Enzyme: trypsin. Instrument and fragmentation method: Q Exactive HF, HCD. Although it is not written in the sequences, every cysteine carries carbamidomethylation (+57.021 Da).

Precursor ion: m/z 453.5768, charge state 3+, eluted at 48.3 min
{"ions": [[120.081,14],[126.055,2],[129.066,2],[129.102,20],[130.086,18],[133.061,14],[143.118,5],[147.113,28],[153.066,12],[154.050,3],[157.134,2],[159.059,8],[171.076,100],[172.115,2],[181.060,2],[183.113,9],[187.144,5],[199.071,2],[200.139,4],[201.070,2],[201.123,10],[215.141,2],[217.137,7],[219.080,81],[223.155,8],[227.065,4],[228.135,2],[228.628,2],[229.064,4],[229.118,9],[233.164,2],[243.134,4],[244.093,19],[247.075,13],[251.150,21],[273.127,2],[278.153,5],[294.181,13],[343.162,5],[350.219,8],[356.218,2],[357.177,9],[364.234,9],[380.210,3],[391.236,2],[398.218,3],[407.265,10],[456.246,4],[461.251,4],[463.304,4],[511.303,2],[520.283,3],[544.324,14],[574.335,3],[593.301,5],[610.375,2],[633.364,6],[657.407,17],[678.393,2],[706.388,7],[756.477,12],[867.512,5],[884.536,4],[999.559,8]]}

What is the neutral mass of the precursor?
That works out to 1357.709 Da: (m/z − 1.00728) × 3.

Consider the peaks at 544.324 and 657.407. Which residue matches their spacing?
Here the gap is 113.083, a match for leucine or isoleucine (L/I) with its residue mass of 113.084.

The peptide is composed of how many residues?
It has 11 residues.

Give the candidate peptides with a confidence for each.
DMLDQVLHLFK
Est. probability: 99%
Other contenders: -

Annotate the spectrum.
| m/z | ion |
|---|---|
| 219.080 | a2 |
| 147.113 | y1 |
| 129.102 | y1-18 |
| 130.086 | y1-17 |
| 657.407 | y5 |
| 544.324 | y4 |
| 120.081 | F immonium |
| 247.075 | b2 |
| 294.181 | y2 |
| 756.477 | y6 |
| 407.265 | y3 |
| 364.234 | int(LHL) |
| 357.177 | int(LDQ) |
| 350.219 | int(VLH) |
| 999.559 | y8 |
| 867.512 | y7-17 |
| 343.162 | int(DQV) |
| 229.064 | b2-18 |
| 463.304 | int(VLHL) |
| 884.536 | y7 |
| 456.246 | int(LDQV) |
| 398.218 | int(HLF) |
| 511.303 | int(LHLF) |

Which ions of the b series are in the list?
b2.

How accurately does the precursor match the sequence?
+1.6 ppm, based on a calculated m/z of 453.5761.